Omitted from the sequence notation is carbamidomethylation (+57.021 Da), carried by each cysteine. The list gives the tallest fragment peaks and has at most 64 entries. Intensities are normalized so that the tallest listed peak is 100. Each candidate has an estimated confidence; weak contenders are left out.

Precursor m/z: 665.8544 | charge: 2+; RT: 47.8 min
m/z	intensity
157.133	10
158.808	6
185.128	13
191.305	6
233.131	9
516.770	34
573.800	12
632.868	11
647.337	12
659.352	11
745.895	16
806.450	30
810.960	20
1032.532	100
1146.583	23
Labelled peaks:
y8 806.450
y10 +PE 1032.532
y10^2+ 516.770
y11 +N 1146.583
y11^2+ 573.800
b2 +AL 185.128
a2 157.133
Interpretation: ALNPEFGVGDIAK
P(correct): 0.90
PTMs: none
Formula: C60H95N15O19
Share of listed intensity explained: 71%
Cleavages seen: 3 of 12
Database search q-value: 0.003
Neutral mass: 1329.694 Da
Residues whose order the peaks leave open: A1-L2, P4-E5, F6-K13

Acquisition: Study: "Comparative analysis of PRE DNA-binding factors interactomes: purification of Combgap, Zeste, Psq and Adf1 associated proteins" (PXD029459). Sample organism: Drosophila melanogaster. Sample conditions: strain: S2 cells; material: nuclear extract; extract: immunoprecipitation eluate. The proteins underwent trypsin digestion. The mass spectrometer used for acquisition was Orbitrap Fusion Lumos.